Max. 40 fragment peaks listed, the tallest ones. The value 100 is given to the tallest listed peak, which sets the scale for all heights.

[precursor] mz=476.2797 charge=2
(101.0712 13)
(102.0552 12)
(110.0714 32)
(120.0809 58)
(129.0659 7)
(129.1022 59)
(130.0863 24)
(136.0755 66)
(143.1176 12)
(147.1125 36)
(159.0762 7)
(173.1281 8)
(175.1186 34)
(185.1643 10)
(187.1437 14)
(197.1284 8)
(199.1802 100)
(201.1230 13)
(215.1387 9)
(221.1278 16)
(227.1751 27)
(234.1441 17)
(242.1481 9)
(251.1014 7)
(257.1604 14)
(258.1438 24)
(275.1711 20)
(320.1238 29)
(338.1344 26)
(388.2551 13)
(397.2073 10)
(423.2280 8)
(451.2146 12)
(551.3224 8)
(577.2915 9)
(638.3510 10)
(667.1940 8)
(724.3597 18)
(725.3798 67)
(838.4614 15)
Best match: LLSSYLQK (0.99)
Mods: none; Formula: C44H74N10O13; Calculated monoisotopic mass: 950.5437 Da; Error: +1.2 ppm; Cleavages seen: 7 of 7; Protein match: Thymidylate kinase (DTYMK, P23919); Position in protein: 52-59
Ions assigned:
199.1802: a2
725.3798: y6
136.0755: imm(Y)
129.1022: y1-H2O
147.1125: y1
320.1238: SSY-H2O internal
227.1751: b2
338.1344: SSY internal
130.0863: y1-NH3
258.1438: y2-NH3
275.1711: y2
838.4614: y7
257.1604: y2-H2O
201.1230: LS internal
388.2551: y3
101.0712: imm(Q)
451.2146: LSSY internal
638.3510: y5
242.1481: LQ internal
173.1281: LS-CO internal
551.3224: y4
251.1014: SY internal

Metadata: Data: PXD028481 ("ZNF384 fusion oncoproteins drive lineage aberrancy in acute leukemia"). Source organism: Homo sapiens. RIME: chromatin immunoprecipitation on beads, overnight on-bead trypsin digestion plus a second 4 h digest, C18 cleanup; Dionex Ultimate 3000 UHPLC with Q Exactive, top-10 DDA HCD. Experimental condition: extract: RIME chromatin immunoprecipitation. Digested with trypsin. Setup: Q Exactive, HCD.